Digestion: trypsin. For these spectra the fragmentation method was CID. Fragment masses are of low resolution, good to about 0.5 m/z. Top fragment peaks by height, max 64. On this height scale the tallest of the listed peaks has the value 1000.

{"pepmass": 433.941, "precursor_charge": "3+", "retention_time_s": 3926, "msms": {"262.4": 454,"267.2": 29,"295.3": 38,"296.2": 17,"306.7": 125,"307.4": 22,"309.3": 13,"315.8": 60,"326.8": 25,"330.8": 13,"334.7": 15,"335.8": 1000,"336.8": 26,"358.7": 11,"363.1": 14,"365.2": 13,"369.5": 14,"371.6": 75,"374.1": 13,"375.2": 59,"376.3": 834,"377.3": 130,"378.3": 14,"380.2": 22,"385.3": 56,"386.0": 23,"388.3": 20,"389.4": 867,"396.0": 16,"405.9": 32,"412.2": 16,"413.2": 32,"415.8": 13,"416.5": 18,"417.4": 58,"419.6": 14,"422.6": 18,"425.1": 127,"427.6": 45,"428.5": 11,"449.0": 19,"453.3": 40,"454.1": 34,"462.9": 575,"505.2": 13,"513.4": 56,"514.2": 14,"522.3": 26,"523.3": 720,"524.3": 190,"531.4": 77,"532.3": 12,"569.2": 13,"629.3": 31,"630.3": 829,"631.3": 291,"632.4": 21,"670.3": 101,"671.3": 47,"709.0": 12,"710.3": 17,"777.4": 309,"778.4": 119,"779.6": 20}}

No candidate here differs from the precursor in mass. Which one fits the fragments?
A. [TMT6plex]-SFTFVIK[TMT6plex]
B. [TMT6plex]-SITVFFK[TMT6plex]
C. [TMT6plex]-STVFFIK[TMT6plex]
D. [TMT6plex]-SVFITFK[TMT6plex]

B, i.e. [TMT6plex]-SITVFFK[TMT6plex].

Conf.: 95%
Labelled peaks: y_2++ 262.4, b_4-H2O++ 306.7, b_4++ 315.8, y_3++ 335.8, y_1 376.3, y_1 M+1 377.3, y_4++ 385.3, b_5++ 389.4, b_6++ 462.9, b_3-H2O 513.4, b_3-H2O M+1 514.2, y_2 523.3, y_2 M+1 524.3, b_3 531.4, b_3 M+1 532.3, b_4 630.3, b_4 M+1 631.3, y_3 670.3, y_3 M+1 671.3, b_5 777.4, b_5 M+1 778.4